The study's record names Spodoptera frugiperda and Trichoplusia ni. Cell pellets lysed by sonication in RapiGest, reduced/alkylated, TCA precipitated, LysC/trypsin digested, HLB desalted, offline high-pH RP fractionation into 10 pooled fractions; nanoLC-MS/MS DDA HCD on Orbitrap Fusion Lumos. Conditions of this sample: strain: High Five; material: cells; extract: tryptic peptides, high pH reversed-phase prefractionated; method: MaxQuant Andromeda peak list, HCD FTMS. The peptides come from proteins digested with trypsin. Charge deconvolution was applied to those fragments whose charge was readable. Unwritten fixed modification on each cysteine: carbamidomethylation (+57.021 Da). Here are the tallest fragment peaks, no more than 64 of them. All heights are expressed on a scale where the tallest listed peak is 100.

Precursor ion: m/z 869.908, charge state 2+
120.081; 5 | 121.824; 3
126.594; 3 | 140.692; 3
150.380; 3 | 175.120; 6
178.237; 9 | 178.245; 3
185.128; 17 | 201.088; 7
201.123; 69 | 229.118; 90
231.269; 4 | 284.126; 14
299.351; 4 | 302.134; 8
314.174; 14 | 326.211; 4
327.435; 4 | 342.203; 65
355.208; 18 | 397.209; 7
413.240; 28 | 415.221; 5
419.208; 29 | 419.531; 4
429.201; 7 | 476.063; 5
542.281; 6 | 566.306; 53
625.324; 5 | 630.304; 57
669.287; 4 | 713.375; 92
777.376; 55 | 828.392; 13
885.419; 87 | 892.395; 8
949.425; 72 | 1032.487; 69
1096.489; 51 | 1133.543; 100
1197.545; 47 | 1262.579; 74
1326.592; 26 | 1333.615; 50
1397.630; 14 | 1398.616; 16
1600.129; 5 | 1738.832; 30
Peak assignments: 175.12 [y1 +R]; 419.21 [y3 +PM[+15.9949]]; 630.30 [y5 +PN]; 777.38 [y6 +F]; 892.40 [y7 +D]; 949.43 [y8 +G]; 1096.49 [y9 +F]; 1197.55 [y10 +T]; 1326.59 [y11 +E]; 1397.63 [y12 +A]; 229.12 [b2 +DI]; 342.20 [b3 +L]; 413.24 [b4 +A]; 542.28 [b5 +E]; 355.21 [y3-CH4SO]; 566.31 [y5-CH4SO]; 713.38 [y6-CH4SO]; 885.42 [y8-CH4SO]; 1032.49 [y9-CH4SO]; 1133.54 [y10-CH4SO]; 1262.58 [y11-CH4SO]; 1333.62 [y12-CH4SO]; 625.32 [b6-H2O]; 201.12 [a2]; 185.13 [LA internal]; 201.09 [AE internal]; 284.13 [AET-H2O internal]; 302.13 [AET internal]; 314.17 [LAE internal]; 415.22 [LAET internal]; 120.08 [Imm-F]
Candidates:
- DILAETFGDFPNPM[+15.9949]R | 0.99
Theoretical neutral mass: 1737.8032 Da; Backbone bonds with an ion: 11 of 14; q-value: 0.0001; Neutral mass: 1737.801 Da